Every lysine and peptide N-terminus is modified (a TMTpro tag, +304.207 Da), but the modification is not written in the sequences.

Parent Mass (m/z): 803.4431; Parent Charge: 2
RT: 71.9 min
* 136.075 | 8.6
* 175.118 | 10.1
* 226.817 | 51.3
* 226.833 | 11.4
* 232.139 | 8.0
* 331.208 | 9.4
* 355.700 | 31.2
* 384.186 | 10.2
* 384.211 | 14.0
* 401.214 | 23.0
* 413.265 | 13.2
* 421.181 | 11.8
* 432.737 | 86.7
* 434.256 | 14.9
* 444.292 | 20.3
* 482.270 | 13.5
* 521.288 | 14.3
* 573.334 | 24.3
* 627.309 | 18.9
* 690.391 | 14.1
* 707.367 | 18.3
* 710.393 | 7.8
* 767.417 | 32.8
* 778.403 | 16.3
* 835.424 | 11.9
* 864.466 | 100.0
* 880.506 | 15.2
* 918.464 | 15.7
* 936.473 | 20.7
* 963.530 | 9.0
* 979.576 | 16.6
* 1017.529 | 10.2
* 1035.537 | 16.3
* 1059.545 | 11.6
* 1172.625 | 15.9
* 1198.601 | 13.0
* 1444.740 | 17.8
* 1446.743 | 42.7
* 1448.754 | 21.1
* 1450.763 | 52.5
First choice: ELGYLVPQ(+0.98)PER
Estimated confidence: 98%
Modified residues: deamidation on Q8
Chemical formula: C67[13C]7H117N15[15N]2O22
Calculated monoisotopic mass: 1604.8735 Da
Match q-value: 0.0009
Residues whose order the peaks leave open: G3-Y4, P7-Q8, P9-E10
Labelled peaks: b4 at 767.417 | y3 at 401.214 | y5 at 627.309 | b6 at 979.576 | y10 at 1172.625 | b5 at 880.506 | b1 at 434.256 | y9 at 1059.545 | y3-NH3 at 384.186 | y1 at 175.118 | imm. Y at 136.075

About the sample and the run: Peptides were produced with trypsin as the protease. Which instrument? Orbitrap Fusion Lumos.